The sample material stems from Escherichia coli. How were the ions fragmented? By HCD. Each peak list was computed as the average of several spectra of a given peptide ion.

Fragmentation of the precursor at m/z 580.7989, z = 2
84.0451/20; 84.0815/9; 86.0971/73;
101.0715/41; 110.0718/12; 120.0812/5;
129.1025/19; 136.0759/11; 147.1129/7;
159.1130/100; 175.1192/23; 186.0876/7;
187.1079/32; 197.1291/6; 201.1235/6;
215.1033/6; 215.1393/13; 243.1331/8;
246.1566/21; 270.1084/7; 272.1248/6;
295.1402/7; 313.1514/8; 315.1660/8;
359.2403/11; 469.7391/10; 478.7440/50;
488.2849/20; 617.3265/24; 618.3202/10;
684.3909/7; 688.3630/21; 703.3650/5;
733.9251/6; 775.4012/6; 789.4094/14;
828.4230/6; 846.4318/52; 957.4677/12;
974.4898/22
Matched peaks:
175.1192  y1
246.1566  y2
359.2403  y3
488.2849  y4
617.3265  y5
688.3630  y6
789.4094  y7
846.4318  y8
974.4898  y9
187.1079  b2
315.1660  b3
828.4230  y8-H2O
957.4677  y9-NH3
478.7440  y9-H2O++
159.1130  a2
186.0876  internal QG
215.1393  internal EL-CO
243.1331  internal EL
84.0451  imm. E-H2O
86.0971  imm. L/I
101.0715  imm. Q
618.3202  y5 M+1
Ranked matches:
* SVQGTAEELAR, 0.99
Formula: C47H81N15O19
Intensity explained: 81%
Backbone bonds with an ion: 9 of 10
Protein's organism: Escherichia coli
Residues whose order the peaks leave open: S1-V2